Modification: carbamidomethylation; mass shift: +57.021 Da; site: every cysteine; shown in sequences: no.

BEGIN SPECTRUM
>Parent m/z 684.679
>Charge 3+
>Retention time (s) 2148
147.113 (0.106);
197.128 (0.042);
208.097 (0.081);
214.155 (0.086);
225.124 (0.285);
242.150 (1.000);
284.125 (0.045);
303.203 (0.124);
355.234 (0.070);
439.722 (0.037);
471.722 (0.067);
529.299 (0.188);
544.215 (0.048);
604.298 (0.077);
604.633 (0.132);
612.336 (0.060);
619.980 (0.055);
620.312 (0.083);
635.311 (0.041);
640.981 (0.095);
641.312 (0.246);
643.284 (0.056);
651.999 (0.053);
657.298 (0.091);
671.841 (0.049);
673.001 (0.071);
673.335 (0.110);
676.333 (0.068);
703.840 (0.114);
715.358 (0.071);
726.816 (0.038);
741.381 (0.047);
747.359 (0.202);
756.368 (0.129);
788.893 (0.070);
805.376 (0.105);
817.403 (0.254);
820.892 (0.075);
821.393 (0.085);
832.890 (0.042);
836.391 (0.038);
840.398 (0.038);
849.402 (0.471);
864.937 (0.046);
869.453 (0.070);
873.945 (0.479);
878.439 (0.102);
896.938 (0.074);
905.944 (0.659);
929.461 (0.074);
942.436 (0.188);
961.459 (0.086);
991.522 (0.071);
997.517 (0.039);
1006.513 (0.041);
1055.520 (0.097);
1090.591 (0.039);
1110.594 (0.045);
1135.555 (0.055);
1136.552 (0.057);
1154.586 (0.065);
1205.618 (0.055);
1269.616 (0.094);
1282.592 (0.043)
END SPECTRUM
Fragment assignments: y1 +K (147.113), y3 +GV (303.203), y5 +PE (529.299), y6 +M[+15.9949] (676.333), y7 +E (805.376), y8 +H (942.436), y8²⁺ (471.722), y9 +I (1055.520), y10 +V (1154.586), y11 +D (1269.616), y11²⁺ (635.311), y12²⁺ +H (703.840), y13²⁺ +S (747.359), y14²⁺ +F (820.892), y15²⁺ +G (849.402), y16²⁺ +L (905.944), y16³⁺ (604.298), b2 +LQ (242.150), b3 +L (355.234), b9 (997.517), b10 +I (1110.594), y6-CH4SO (612.336), y7-CH4SO (741.381), y8-CH4SO (878.439), y8-CH4SO²⁺ (439.722), y9-CH4SO (991.522), y10-CH4SO (1090.591), y11-CH4SO (1205.618), y12-CH4SO²⁺ (671.841), y13-CH4SO²⁺ (715.358), y14-CH4SO²⁺ (788.893), y15-CH4SO²⁺ (817.403), y15-H2O²⁺ (840.398), y16-CH4SO²⁺ (873.945), y16-H2O²⁺ (896.938), y17-NH3²⁺ (961.459), b2-NH3 (225.124), a2 (214.155), PEG internal (284.125), y16³⁺ isotope (604.633), y14²⁺ isotope (821.393)
Top hit: LQLGFSHDVIHEM[+15.9949]PEGVK, near certain, 99%
Mods: oxidation on M13
Elemental formula: C91H142N24O28S
Calculated mass: 2051.0146 Da
Matched intensity: 78%
Protein: Large ribosomal subunit protein uL6 (rplF, Q0K634)
Residues: 105-122
Taxon: Cupriavidus necator

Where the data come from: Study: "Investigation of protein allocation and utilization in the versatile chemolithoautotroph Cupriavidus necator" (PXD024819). Sampled organism(s): Cupriavidus necator H16. Digestion was done with trypsin. Recorded with HCD fragmentation (instrument: Q Exactive HF).